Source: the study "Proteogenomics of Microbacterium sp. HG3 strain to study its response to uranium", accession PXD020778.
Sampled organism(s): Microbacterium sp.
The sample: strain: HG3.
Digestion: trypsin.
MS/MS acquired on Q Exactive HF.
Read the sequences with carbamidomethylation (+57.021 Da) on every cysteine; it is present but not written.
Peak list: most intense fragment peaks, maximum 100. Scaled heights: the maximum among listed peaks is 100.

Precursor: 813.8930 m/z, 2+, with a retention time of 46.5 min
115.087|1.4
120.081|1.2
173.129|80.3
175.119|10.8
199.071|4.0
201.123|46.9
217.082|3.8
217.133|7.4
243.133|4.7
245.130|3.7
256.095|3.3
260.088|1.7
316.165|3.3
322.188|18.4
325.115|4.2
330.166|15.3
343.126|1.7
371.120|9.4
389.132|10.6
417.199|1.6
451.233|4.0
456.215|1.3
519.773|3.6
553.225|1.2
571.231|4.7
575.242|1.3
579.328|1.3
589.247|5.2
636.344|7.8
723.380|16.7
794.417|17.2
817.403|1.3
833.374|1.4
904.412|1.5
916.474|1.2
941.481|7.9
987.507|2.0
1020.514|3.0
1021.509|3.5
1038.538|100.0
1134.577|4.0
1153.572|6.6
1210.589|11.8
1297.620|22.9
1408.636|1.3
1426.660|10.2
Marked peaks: y(1) = 175.119, y(2) = 322.188, y(3) = 451.233, y(4) = 579.328, y(5) = 636.344, y(6) = 723.380, y(7) = 794.417, y(8) = 941.481, y(9) = 1038.538, y(9)²⁺ = 519.773, y(10) = 1153.572, y(11) = 1210.589, y(12) = 1297.620, y(13) = 1426.660, b(2) = 201.123, b(3) = 330.166, b(4) = 417.199, b(6) = 589.247, b(8) = 833.374, b(9) = 904.412, y(9)-NH3 = 1021.509, b(5)-H2O = 456.215, b(6)-H2O = 571.231, a(2) = 173.129, int ES-H2O = 199.071, int ES = 217.082, int PF-CO = 217.133, int LE = 243.133, int PF = 245.130, int SGD = 260.088, int PFA = 316.165, int ESGD = 389.132, F immonium = 120.081
Proposed peptide: SLESGDPFASGKEFR (prob. 99%)
Mods: none | Formula: C71H107N19O25 | Precursor error: +1.8 ppm | Backbone bonds with an ion: 13 of 14 | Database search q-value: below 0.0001